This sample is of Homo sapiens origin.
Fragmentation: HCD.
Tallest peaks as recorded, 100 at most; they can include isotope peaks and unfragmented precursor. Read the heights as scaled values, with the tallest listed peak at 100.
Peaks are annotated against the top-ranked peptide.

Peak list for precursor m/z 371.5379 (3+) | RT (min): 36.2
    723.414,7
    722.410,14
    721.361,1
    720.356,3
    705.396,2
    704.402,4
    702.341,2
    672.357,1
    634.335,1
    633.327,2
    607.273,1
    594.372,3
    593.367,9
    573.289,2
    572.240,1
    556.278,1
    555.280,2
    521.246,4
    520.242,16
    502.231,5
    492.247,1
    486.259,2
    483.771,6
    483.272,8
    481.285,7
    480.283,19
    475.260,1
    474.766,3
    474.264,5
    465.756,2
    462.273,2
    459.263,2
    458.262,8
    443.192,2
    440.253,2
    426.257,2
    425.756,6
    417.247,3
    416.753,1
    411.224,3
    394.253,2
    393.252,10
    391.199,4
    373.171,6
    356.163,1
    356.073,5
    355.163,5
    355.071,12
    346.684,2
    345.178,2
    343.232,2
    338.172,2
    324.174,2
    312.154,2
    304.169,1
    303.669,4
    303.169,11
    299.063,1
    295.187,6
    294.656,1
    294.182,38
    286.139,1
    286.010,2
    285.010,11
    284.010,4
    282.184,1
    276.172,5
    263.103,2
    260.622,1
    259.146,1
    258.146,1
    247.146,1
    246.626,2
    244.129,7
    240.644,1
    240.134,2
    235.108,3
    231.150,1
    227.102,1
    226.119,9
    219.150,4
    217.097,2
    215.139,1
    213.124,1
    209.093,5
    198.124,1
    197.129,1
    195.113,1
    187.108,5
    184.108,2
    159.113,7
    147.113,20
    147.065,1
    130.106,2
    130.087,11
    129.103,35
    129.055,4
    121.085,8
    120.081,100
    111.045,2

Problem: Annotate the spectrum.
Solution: imm. F 120.081; y2 294.182; y1-H2O 129.103; y1 147.113; y4 480.283; b4 520.242; y6 722.410; y1-NH3 130.087; y3 393.252; y5 593.367; imm. F iso1 121.085; internal-KELS 458.262; y8^2+ 483.272; y4 iso1 481.285; internal-SV-CO 159.113; internal-DK 244.129; y6 iso1 723.414; y7^2+ 425.756; internal-DKE 373.171; y8^2+ iso1 483.771; y2 iso1 295.187; b4-H2O 502.231; y2-H2O 276.172; internal-SV 187.108; y8-H2O^2+ 474.264; internal-DKE-H2O 355.163; b3 391.199; internal-VF-CO 219.150; b4 iso1 521.246; y6-H2O 704.402; a2 235.108; y8-H2O^2+ iso1 474.766; y5 iso1 594.372; y7-NH3^2+ 417.247; b6 720.356; internal-KE-H2O 240.134; b2 263.103; internal-KELS iso1 459.263; y7^2+ iso1 426.257; internal-DKEL 486.259; b6-H2O 702.341; b5 633.327; y4-H2O 462.273; y1-H2O iso1 130.106; y3 iso1 394.253; y3^2+ 197.129; b4^2+ 260.622; y7-H2O^2+ 416.753; internal-VF 247.146; internal-DKE-H2O iso1 356.163; internal-KE 258.146; b5 iso1 634.335; a4 492.247; b6 iso1 721.361; y4^2+ 240.644

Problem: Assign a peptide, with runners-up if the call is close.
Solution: FDKELSVFK (prob. 0.99)

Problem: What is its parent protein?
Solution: Inositol polyphosphate-5-phosphatase A (INPP5A, Q14642), residues 305 to 313.

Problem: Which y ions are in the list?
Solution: y1, y2, y3, y4, y5, y6, y7 and y8.